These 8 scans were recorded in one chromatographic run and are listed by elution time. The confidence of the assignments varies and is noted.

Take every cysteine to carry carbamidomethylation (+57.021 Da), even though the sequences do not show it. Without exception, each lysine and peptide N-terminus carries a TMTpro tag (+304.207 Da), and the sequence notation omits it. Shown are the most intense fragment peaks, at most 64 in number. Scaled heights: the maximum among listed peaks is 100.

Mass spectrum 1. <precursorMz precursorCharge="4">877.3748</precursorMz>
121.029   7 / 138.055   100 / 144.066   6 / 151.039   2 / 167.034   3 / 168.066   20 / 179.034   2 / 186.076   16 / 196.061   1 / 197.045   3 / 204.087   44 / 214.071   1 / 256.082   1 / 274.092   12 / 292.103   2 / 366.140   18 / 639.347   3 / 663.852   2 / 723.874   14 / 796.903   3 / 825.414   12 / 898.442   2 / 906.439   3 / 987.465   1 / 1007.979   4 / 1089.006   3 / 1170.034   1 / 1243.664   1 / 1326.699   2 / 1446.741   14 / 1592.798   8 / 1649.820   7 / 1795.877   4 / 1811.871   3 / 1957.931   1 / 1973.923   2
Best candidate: no peptide assigned
Observed mass: 3505.470 Da

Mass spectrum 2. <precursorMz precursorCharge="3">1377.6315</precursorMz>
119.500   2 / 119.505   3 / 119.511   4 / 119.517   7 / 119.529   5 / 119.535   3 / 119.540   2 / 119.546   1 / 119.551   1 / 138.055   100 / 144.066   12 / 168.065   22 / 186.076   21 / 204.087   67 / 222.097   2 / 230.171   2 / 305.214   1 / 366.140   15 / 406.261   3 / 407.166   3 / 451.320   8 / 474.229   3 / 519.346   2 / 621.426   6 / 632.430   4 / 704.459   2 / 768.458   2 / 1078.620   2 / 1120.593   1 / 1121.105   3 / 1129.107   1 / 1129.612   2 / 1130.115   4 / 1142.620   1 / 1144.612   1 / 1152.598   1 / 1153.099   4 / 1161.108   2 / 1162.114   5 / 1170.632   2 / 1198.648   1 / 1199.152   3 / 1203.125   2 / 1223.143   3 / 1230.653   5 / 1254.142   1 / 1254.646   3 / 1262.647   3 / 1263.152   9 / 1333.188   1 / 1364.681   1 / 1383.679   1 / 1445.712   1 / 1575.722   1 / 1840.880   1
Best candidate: not identified
Observed mass: 4129.873 Da

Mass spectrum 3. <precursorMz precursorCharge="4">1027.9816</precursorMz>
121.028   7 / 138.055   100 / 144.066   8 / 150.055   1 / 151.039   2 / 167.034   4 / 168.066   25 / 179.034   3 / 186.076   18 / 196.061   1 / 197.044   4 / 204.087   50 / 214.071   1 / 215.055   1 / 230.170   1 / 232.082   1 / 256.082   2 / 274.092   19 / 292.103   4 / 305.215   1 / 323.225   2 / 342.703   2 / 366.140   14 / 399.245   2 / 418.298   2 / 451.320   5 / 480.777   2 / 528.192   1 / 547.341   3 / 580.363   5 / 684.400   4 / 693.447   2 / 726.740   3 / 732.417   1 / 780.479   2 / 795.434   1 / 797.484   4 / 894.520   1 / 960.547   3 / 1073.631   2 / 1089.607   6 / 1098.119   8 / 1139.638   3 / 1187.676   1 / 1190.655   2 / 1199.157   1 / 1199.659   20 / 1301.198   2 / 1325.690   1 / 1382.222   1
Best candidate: LEHLYLNN[Glycan:HexNAc4Hex5NeuAc1]NSIEK
Confidence in the match: fairly confident, 90%
Intensity explained: 86%
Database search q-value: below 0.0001
Observed mass: 4107.897 Da
Fragment annotation: 138.055: ox HexNAc fragment | 144.066: ox HexNAc fragment | 168.066: ox HexNAc-2H2O | 186.076: ox HexNAc-H2O | 204.087: ox HexNAc | 274.092: ox NeuAc-H2O | 292.103: ox NeuAc | 305.215: cleaved tag | 342.703: b_3++ | 366.140: ox HexHexNAc | 399.245: b_4++ | 418.298: b_1 | 451.320: y_1 | 480.777: b_5++ | 528.192: ox Hex2HexNAc | 547.341: b_2 | 580.363: y_2 | 684.400: b_3 | 693.447: y_3 | 732.417: Y0+++ | 780.479: y_4 | 797.484: b_4 | 894.520: y_5 | 960.547: b_5 | 1073.631: b_6 | 1098.119: Y0++ | 1187.676: b_7 | 1199.659: Y1++ | 1301.198: Y2++ | 1382.222: Y3++

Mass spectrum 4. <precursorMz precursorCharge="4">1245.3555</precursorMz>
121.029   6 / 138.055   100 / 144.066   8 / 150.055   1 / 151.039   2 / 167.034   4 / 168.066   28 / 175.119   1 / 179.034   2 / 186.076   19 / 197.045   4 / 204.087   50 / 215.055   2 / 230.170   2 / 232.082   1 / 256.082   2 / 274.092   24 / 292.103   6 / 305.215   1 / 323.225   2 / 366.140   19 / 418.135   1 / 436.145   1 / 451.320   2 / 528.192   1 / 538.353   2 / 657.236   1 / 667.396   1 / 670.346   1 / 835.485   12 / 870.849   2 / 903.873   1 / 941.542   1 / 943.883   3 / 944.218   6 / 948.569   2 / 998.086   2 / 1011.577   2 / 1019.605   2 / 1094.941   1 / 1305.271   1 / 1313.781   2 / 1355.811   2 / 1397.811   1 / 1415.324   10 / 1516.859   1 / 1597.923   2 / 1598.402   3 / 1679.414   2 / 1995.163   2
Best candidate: TQLAKNETLALPAESK plus an N-glycan near 2352 Da; its composition is open
Confidence in the match: fairly confident, 90%
Observed mass: 4977.393 Da
Fragment annotation: 138.055: ox HexNAc fragment | 144.066: ox HexNAc fragment | 168.066: ox HexNAc-2H2O | 186.076: ox HexNAc-H2O | 204.087: ox HexNAc | 274.092: ox NeuAc-H2O | 292.103: ox NeuAc | 305.215: cleaved tag | 366.140: ox HexHexNAc | 451.320: y_1 | 528.192: ox Hex2HexNAc | 538.353: y_2 | 657.236: ox HexHexNAcNeuAc | 667.396: y_3 | 835.485: y_5 | 943.883: Y1+++ | 944.218: Y1+++ isotope | 948.569: y_6 | 1011.577: Y2+++ | 1019.605: y_7 | 1313.781: Y0++ | 1415.324: Y1++ | 1516.859: Y2++

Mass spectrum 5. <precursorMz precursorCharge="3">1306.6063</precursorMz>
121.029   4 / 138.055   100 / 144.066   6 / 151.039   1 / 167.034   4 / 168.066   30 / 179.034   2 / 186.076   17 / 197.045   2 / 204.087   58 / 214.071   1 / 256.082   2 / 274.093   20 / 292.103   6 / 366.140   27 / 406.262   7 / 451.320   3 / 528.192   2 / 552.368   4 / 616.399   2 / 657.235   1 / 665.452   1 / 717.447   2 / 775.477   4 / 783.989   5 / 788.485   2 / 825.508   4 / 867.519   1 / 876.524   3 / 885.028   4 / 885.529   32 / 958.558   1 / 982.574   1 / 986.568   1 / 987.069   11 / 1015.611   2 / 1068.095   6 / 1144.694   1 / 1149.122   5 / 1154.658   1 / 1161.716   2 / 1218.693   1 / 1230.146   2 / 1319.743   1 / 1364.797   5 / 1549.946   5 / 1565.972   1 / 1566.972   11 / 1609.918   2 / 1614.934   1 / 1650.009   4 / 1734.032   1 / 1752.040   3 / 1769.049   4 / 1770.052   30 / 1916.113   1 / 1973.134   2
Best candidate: TPLTAN[Glycan:HexNAc4Hex5Fuc1NeuAc2]ITK
Confidence in the match: fairly confident, 90%
Intensity explained: 86%
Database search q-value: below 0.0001
Observed mass: 3916.797 Da
Fragment annotation: 138.055: ox HexNAc fragment | 144.066: ox HexNAc fragment | 168.066: ox HexNAc-2H2O | 186.076: ox HexNAc-H2O | 204.087: ox HexNAc | 274.093: ox NeuAc-H2O | 292.103: ox NeuAc | 366.140: ox HexHexNAc | 406.262: b_1 | 451.320: y_1 | 528.192: ox Hex2HexNAc | 552.368: y_2 | 616.399: b_3 | 657.235: ox HexHexNAcNeuAc | 665.452: y_3 | 717.447: b_4 | 783.989: Y0++ | 788.485: b_5 | 885.529: Y1++ | 958.558: Y1+Fuc++ | 987.069: Y2++ | 1015.611: b_7 | 1068.095: Y3++ | 1144.694: y_8-NH3 | 1149.122: Y4++ | 1161.716: y_8 | 1230.146: Y5++ | 1566.972: Y0 | 1770.052: Y1 | 1916.113: Y1+Fuc | 1973.134: Y2

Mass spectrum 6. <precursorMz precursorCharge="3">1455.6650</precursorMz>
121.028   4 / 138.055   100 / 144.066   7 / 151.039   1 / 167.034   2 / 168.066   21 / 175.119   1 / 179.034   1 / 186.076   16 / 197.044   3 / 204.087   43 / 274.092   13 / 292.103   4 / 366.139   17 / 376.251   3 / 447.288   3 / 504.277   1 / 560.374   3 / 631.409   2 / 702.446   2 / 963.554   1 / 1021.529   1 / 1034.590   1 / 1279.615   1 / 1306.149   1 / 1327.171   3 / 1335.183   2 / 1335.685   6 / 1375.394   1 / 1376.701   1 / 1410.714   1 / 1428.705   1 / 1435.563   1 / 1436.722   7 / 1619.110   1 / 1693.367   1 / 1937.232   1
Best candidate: AALAAFNAQNNGSNFQLEEISR carrying about 1696 Da of N-glycan of unsettled composition
Confidence in the match: fairly confident, 90%
Observed mass: 4363.973 Da
Fragment annotation: 138.055: ox HexNAc fragment | 144.066: ox HexNAc fragment | 168.066: ox HexNAc-2H2O | 175.119: y_1 | 186.076: ox HexNAc-H2O | 204.087: ox HexNAc | 366.139: ox HexHexNAc | 376.251: b_1 | 447.288: b_2 | 504.277: y_4 | 560.374: b_3 | 631.409: b_4 | 702.446: b_5 | 963.554: b_7 | 1021.529: y_8 | 1034.590: b_8 | 1279.615: y_11 | 1335.183: Y0++ | 1436.722: Y1++

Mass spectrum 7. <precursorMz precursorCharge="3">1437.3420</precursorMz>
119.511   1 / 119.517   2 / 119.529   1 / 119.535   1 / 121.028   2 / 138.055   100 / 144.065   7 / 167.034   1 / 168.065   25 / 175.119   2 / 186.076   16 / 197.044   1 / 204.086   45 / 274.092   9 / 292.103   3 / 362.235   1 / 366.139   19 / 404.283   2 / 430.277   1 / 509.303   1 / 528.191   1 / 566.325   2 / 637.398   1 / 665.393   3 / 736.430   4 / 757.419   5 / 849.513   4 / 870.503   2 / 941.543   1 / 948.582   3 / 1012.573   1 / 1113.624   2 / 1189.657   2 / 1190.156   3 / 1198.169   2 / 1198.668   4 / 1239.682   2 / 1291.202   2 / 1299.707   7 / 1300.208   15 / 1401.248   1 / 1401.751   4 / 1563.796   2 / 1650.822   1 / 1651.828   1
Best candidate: GFGVAIVGN[Glycan:HexNAc4Hex5NeuAc1]YTAALPTEAALR with an M+1 precursor
Confidence in the match: fairly confident, 90%
Intensity explained: 92%
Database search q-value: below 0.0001
Observed mass: 4309.004 Da (M+1 peak)
Fragment annotation: 138.055: ox HexNAc fragment | 144.065: ox HexNAc fragment | 168.065: ox HexNAc-2H2O | 175.119: y_1 | 186.076: ox HexNAc-H2O | 204.086: ox HexNAc | 274.092: ox NeuAc-H2O | 292.103: ox NeuAc | 362.235: b_1 | 366.139: ox HexHexNAc | 430.277: y_4 | 509.303: b_2 | 528.191: ox Hex2HexNAc | 566.325: b_3 | 637.398: a_4 | 665.393: b_4 | 736.430: b_5 | 757.419: y_7 | 849.513: b_6 | 870.503: y_8 | 941.543: y_9 | 948.582: b_7 | 1012.573: y_10 | 1113.624: y_11 | 1198.169: Y0++ | 1198.668: Y0++ isotope | 1299.707: Y1++ | 1300.208: Y1++ isotope | 1401.248: Y2++ | 1401.751: Y2++ isotope

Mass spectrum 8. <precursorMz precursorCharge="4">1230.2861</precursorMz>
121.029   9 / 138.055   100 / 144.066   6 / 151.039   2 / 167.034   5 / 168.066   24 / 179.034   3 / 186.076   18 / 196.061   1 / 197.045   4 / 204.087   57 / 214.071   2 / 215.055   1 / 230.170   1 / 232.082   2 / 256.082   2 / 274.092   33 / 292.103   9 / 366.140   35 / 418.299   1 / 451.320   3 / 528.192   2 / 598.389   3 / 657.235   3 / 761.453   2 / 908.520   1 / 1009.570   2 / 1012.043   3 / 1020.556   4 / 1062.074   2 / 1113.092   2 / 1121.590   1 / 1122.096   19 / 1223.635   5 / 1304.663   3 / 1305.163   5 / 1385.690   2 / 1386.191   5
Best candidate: LNAENNATFYFK plus an N-glycan near 2878 Da; its composition is open
Confidence in the match: fairly confident, 90%
Observed mass: 4917.115 Da
Fragment annotation: 138.055: ox HexNAc fragment | 144.066: ox HexNAc fragment | 168.066: ox HexNAc-2H2O | 186.076: ox HexNAc-H2O | 204.087: ox HexNAc | 274.092: ox NeuAc-H2O | 292.103: ox NeuAc | 366.140: ox HexHexNAc | 418.299: b_1 | 451.320: y_1 | 528.192: ox Hex2HexNAc | 598.389: y_2 | 657.235: ox HexHexNAcNeuAc | 761.453: y_3 | 908.520: y_4 | 1009.570: y_5 | 1020.556: Y0++ | 1122.096: Y1++ | 1223.635: Y2++ | 1304.663: Y3++ | 1305.163: Y3++ isotope | 1385.690: Y4++ | 1386.191: Y4++ isotope

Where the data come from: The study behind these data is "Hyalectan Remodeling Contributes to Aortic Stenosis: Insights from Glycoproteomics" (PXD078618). Derived from Homo sapiens. Recorded for this sample: material: aortic valve leaflet; extract: guanidine HCl extract, glycopeptide enriched (HILIC-Z); multiplexed groups: control valve, noncalcified and calcified regions of diseased valve, pooled reference. Protease used: trypsin. Instrument = Orbitrap Ascend; fragmentation = HCD.